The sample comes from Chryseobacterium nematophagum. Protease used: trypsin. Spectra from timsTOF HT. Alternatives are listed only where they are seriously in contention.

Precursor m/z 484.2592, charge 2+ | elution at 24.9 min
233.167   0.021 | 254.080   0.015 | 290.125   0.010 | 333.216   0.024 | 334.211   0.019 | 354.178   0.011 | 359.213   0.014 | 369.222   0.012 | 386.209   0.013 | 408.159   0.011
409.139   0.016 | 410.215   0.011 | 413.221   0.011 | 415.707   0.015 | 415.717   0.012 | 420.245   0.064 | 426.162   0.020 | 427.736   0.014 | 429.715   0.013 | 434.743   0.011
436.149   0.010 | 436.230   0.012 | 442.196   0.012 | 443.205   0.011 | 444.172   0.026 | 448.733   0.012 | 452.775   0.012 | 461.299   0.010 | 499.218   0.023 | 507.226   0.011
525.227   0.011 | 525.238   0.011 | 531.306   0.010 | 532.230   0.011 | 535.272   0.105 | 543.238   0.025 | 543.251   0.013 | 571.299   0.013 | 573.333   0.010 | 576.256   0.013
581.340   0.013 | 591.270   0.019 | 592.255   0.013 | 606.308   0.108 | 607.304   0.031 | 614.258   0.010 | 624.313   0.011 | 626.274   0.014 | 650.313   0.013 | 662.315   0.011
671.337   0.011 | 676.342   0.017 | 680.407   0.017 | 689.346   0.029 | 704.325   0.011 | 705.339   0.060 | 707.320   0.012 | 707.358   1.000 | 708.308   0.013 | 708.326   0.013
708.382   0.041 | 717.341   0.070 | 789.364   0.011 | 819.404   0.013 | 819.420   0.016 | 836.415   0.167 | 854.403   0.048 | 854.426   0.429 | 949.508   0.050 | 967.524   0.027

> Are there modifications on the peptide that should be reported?
Modifications to report: none.

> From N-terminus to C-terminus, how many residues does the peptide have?
The peptide has 9 residues.

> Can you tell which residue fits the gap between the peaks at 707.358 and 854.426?
The spacing of 147.068 matches phenylalanine (F), whose residue mass is 147.068.

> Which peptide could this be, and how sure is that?
IFTADSSVK (high, 99%)

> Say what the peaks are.
233.167 a2
333.216 y3
334.211 a3
354.178 y7++
420.245 y4
535.272 y5
606.308 y6
689.346 y7-H2O
704.325 b7-H2O
707.358 y7
836.415 y8-H2O
854.426 y8

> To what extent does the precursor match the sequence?
The calculated value is m/z 484.2584, and the resulting error is +1.7 ppm.

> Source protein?
T9SS C-terminal target domain-containing protein (D1632_00030, A0A3M7LGI3), residues 53 to 61.

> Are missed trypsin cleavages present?
Zero missed sites.